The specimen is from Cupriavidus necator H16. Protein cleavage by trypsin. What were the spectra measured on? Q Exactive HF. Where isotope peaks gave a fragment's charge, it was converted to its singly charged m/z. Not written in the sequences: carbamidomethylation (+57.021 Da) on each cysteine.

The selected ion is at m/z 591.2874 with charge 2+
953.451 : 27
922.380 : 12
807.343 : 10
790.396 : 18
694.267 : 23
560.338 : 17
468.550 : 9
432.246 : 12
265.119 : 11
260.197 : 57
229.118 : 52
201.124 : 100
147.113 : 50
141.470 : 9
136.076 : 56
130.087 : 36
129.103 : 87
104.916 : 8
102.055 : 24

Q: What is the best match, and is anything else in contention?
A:
1) VEYDDKGDLK (prob. 99%)

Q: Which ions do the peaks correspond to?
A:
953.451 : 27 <y8+>
922.380 : 12 <b8+>
807.343 : 10 <none>
790.396 : 18 <y7+>
694.267 : 23 <none>
560.338 : 17 <y5+>
468.550 : 9 <none>
432.246 : 12 <y4+>
265.119 : 11 <none>
260.197 : 57 <y2+>
229.118 : 52 <b2+>
201.124 : 100 <a2+>
147.113 : 50 <y1+>
141.470 : 9 <none>
136.076 : 56 <Imm-Y>
130.087 : 36 <y1-NH3+>
129.103 : 87 <y1-H2O+>
104.916 : 8 <none>
102.055 : 24 <Imm-E>

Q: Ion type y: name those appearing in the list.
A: y1, y2, y4, y5, y7 and y8.